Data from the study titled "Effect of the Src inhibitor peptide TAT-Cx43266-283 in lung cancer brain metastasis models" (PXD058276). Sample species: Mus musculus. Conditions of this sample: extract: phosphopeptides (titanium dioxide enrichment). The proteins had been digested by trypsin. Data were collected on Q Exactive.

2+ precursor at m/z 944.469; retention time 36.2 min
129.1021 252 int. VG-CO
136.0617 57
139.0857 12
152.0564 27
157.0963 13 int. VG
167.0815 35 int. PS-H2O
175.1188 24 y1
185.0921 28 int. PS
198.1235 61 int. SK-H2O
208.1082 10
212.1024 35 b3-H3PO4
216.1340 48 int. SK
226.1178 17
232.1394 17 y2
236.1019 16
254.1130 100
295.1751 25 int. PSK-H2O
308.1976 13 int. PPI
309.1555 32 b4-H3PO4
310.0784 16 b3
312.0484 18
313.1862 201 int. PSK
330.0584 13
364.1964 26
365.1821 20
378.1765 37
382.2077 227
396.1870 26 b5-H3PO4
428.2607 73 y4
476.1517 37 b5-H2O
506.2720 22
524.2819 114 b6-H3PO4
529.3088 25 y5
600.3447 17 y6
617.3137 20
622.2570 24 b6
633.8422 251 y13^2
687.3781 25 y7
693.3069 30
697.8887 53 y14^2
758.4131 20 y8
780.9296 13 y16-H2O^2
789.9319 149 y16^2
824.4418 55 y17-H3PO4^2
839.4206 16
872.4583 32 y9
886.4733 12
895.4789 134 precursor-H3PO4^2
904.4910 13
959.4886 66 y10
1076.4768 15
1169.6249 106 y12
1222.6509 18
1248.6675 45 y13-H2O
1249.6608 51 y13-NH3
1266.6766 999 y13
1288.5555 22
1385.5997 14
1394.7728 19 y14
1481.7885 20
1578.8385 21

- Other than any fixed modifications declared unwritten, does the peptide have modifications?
  Yes, it bears phosphorylation on S3.

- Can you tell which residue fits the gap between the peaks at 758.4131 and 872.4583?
  Difference 114.0452, in line with asparagine (N) (residue mass 114.0429).

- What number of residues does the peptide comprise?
  Its length is 19 residues.

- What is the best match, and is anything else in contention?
  AAS(ph)PSKPPISNASATPVGR
Conf.: 0.99

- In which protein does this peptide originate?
  Anillin (Anln, Q8K298), residues 178 to 196.

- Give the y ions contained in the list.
  y1, y2, y4, y5, y6, y7, y8, y9, y10, y12, y13, y14 and y16.

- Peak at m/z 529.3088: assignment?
  m/z 529.3088 corresponds to y5, i.e. the last 5 residues (TPVGR), charge 1+.

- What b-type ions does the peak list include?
  b3 and b6.